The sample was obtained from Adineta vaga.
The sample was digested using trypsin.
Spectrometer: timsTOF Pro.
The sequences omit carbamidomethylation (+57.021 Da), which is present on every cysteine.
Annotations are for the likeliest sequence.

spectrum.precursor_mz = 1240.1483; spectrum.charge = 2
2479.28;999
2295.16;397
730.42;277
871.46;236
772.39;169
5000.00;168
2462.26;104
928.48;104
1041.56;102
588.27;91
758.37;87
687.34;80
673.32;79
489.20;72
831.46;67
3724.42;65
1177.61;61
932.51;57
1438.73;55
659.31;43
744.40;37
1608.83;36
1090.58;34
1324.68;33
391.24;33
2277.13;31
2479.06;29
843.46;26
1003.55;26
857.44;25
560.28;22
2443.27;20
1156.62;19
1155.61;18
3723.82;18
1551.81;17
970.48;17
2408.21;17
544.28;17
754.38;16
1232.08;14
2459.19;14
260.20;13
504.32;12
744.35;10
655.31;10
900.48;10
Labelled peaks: 260.20 -> y2, 391.24 -> y3, 504.32 -> y4, 730.42 -> y6, 831.46 -> y7, 932.51 -> y8, 1003.55 -> y9, 1090.58 -> y10, 1177.61 -> y11, 1324.68 -> y12, 1438.73 -> y13, 1551.81 -> y14, 1608.83 -> y15, 2295.16 -> y21, 544.28 -> b5, 673.32 -> b6, 772.39 -> b7, 871.46 -> b8, 928.48 -> b9, 1041.56 -> b10, 1155.61 -> b11, 2277.13 -> y21-H2O, 655.31 -> b6-H2O, 754.38 -> b7-H2O, 744.40 -> a7, 843.46 -> a8, 900.48 -> a9, 2479.28 -> prec, 489.20 -> internal PDFE, 588.27 -> internal PDFEV, 687.34 -> internal PDFEVV, 1156.62 -> b11 iso1
First choice: ALPDFEVVGLNFSSATTPELMLK 0.99
Formula: C113H179N25O35S
Mass error: +4.2 ppm
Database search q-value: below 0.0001
Precursor neutral mass: 2478.282 Da
Order not shown by the fragments: A1-L2, P3-F5, P18-E19, L22-K23